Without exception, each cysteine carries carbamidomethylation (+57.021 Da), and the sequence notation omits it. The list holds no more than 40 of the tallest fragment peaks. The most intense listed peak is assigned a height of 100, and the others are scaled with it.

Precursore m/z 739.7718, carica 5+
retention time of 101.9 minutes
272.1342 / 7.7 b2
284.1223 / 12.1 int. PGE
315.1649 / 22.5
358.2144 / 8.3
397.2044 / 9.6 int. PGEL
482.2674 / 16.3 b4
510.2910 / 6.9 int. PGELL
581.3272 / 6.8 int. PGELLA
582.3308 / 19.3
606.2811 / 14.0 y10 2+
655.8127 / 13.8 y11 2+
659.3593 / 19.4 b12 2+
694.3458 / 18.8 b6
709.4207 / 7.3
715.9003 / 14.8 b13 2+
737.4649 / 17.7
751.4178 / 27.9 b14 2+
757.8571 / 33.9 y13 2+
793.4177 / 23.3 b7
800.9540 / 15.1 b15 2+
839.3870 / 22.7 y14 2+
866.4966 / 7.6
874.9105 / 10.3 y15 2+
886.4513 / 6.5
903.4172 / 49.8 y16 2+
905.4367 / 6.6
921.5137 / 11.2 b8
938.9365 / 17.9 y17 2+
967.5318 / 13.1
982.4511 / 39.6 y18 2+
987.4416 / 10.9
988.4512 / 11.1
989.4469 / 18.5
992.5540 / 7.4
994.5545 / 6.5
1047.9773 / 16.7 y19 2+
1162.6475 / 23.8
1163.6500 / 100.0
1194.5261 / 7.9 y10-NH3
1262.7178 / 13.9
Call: DRPLPDVKPGELLAVMSAGAYGFVMSSNYNSRPR (almost certain, 99%)
PTMs: none
Calculated mass: 3693.8396 Da
Bond coverage: 17 of 33
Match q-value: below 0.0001
From protein: Diaminopimelate decarboxylase (lysA, A0A0K2G781)
Location: 353-386
Protein's organism: Nitrospira moscoviensis
Precursor neutral mass: 3693.823 Da

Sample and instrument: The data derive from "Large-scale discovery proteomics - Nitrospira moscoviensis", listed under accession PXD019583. This one is from Nitrospira moscoviensis. Sample conditions: run type: fraction series; strain: M-1; genome: NZ_CP011801.1; material: cells; medium: NOB mineral salts medium with nitrite; setting: membrane bioreactor, steady state; extract: soluble protein fraction, high pH reversed-phase fractionated; fraction: high pH fraction 8. Enzyme: trypsin. The mass spectrometer used for acquisition was Q Exactive.